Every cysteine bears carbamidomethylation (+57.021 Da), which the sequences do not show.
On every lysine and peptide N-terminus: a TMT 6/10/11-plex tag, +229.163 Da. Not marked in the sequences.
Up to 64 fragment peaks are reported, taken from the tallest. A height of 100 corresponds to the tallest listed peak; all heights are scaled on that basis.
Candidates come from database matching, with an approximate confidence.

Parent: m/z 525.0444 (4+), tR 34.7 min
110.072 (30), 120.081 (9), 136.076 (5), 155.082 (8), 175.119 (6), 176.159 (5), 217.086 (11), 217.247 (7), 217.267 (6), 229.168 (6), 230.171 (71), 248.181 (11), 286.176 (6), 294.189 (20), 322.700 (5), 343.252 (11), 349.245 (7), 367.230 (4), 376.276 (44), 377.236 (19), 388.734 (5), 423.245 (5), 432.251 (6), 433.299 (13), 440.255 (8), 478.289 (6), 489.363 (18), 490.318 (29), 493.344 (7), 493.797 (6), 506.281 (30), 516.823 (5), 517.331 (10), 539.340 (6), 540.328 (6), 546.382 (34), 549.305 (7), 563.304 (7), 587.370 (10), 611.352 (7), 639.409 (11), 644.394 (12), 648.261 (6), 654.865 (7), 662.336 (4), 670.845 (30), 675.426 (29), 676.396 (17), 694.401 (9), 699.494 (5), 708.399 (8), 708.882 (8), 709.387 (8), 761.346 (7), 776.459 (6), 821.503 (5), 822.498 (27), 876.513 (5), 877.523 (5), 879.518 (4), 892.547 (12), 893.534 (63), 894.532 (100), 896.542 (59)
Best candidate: PGGVVHSFSQDIGPGGK
Estimated confidence: 0.99
Elemental formula: C88[13C]8H151N23[15N]2O27 | Theoretical neutral mass: 2096.1420 Da | Mass error: +3.1 ppm | Share of listed intensity explained: 34% | Bond coverage: 11 of 16 | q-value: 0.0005 | Protein match: Myeloid-derived growth factor (Mydgf, A0A8I5ZTQ0) | Residues: 37-53 | Protein's organism: Rattus norvegicus | Residues the ladder does not order: P1-V4, F8-S9, Q10-D11
Peak annotations:
110.072 Imm-H
120.081 Imm-F
230.171 intact tag
294.189 y4 2+
322.700 y5 2+
376.276 y1
388.734 b6 2+
423.245 b7-H2O 2+
432.251 b7 2+
433.299 y2
490.318 y3
540.328 b4
549.305 b9 2+
587.370 y4
639.409 b5
644.394 y5
662.336 b11-NH3 2+
670.845 b11 2+
776.459 b6

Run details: The biological source of the sample is Rattus norvegicus. Recorded for this sample: material: adenohypophysis; multiplexed conditions: negative control and GnRH (gonadorelin) treated. Digestion enzyme: trypsin. The measurements used Q Exactive HF as the mass spectrometer and HCD for fragmentation.